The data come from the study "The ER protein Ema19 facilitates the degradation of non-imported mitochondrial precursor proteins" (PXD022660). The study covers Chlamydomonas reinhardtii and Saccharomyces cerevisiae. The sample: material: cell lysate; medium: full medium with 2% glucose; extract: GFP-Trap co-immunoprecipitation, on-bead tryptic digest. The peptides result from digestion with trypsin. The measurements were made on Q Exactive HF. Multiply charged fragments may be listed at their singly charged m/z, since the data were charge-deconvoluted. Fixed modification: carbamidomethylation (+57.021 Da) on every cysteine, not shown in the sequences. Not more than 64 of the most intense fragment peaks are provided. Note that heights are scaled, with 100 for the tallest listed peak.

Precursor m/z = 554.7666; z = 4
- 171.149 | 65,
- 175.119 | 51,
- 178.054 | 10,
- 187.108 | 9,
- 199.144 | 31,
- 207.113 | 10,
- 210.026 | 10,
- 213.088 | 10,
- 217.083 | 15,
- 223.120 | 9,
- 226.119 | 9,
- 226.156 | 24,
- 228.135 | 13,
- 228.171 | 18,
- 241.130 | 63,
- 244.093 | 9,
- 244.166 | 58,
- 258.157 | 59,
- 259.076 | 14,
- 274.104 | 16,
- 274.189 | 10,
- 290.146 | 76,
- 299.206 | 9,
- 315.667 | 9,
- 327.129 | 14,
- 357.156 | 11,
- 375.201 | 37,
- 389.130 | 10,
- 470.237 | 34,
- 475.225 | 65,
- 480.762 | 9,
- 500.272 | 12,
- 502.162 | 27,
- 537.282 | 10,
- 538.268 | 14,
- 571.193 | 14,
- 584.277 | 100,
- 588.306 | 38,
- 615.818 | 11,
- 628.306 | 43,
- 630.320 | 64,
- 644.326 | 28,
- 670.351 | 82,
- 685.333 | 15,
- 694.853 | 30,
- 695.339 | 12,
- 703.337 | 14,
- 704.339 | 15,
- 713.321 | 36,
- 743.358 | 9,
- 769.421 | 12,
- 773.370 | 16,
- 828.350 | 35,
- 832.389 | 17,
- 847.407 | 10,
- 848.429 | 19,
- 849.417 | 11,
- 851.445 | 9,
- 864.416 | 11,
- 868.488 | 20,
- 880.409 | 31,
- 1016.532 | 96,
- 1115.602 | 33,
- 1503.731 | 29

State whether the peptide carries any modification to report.
No modification to report.

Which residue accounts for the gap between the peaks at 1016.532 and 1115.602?
Measured gap 99.070 versus residue mass 99.068: a match to valine (V).

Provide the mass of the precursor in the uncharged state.
By the relation M = (m/z − 1.00728) × 4, M is 2215.037 Da.

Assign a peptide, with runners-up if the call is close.
TRPDNEDTGDVGESENKKPK
Estimated confidence: 0.99

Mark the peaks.
244.166	y2
1016.532	y9
1115.602	y10
615.818	y11++
644.326	y12++
694.853	y13++
1503.731	y14
258.157	b2
470.237	b4
584.277	b5
713.321	b6
828.350	b7
226.156	y2-H2O
743.358	y14-H2O++
241.130	b2-NH3
274.104	int DTG
327.129	int PDN
389.130	int DTGD